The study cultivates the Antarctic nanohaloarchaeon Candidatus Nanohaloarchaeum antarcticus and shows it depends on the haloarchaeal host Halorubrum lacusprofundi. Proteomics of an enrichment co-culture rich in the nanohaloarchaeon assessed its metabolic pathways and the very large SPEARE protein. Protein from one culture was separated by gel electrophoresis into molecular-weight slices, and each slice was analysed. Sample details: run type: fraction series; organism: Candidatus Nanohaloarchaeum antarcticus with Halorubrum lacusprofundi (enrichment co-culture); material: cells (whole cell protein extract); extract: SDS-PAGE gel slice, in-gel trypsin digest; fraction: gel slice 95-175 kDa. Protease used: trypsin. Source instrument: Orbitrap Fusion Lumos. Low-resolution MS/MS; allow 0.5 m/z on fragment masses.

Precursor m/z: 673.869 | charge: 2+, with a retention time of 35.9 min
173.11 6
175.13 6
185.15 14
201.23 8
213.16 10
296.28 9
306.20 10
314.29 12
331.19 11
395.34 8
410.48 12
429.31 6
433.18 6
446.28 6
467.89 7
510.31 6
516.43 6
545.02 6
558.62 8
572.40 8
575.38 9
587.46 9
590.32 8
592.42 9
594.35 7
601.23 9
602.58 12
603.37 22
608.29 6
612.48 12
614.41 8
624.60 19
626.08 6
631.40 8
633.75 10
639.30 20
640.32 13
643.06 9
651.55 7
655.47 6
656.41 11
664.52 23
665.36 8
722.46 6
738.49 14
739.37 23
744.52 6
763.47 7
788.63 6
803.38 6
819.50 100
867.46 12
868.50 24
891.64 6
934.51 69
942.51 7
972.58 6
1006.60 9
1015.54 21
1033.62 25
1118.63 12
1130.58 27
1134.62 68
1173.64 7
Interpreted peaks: 175.13: y1 +R | 446.28: y4 +TVA | 575.38: y5 +E | 722.46: y6 +F | 819.50: y7 +P | 410.48: y7++ | 934.51: y8 +D | 467.89: y8++ | 1033.62: y9 +V | 1134.62: y10 +T | 624.60: y11++ +L | 213.16: b2 +VL | 314.29: b3 +T | 429.31: y4-NH3 | 1015.54: y9-H2O | 296.28: b3-H2O | 395.34: b4-H2O | 510.31: b5-H2O | 185.15: a2 | 744.52: a7
Assignment: VLTVDPFETVAR
Est. probability: 0.99
Mods: none | Calculated monoisotopic mass: 1345.7242 Da | Intensity explained: 48% | Backbone bonds with an ion: 9 of 11 | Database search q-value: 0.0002 | Neutral mass: 1345.723 Da | Stretches of unproven order: T9-A11